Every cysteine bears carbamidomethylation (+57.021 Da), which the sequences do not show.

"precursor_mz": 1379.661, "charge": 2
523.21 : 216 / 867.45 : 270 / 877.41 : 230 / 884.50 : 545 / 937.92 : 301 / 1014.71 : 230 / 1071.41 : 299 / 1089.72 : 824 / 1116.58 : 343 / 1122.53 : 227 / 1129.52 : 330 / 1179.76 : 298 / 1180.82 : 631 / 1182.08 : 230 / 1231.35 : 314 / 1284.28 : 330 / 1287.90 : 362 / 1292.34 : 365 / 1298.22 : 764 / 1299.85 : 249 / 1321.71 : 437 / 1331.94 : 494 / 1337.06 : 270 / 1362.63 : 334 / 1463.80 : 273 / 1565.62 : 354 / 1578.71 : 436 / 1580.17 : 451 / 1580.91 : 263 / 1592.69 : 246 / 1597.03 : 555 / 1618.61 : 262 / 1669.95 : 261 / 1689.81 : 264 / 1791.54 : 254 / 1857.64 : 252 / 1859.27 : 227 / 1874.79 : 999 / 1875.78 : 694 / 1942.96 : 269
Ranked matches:
1. NAIQLENTPAQDGNLGQM(ox)ITEIEDK (fairly high)
PTMs: oxidation on M18 | Theoretical neutral mass: 2757.3127 Da | Explained intensity: 34% | Bonds covered: 5 of 24 | From protein: AB hydrolase-1 domain-containing protein (KP509_31G023700, A0A8T2QWJ7) | Location: 64-88 | Observed mass: 2757.307 Da | Order not shown by the fragments: N1-T8, P9-Q11, G13-L15, Q17-K25
Peak assignments:
523.21  b5-17
867.45  b8-17
884.50  b8
937.92  y17(2+)
1122.53  y9
1179.76  y10
1180.82  b11
1463.80  y13
1578.71  y14
1689.81  y15-17
1874.79  y17
1875.78  y17 M+1

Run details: Derived from Ceratopteris richardii. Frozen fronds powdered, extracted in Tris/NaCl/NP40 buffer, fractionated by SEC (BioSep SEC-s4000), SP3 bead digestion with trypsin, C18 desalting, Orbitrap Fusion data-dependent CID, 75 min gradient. Experimental condition: run type: fraction series; material: frond extract; extract: native extract, size exclusion chromatography. Proteins were subjected to digestion with trypsin. Recorded on Orbitrap Fusion. Fragment masses are of low resolution, good to about 0.5 m/z.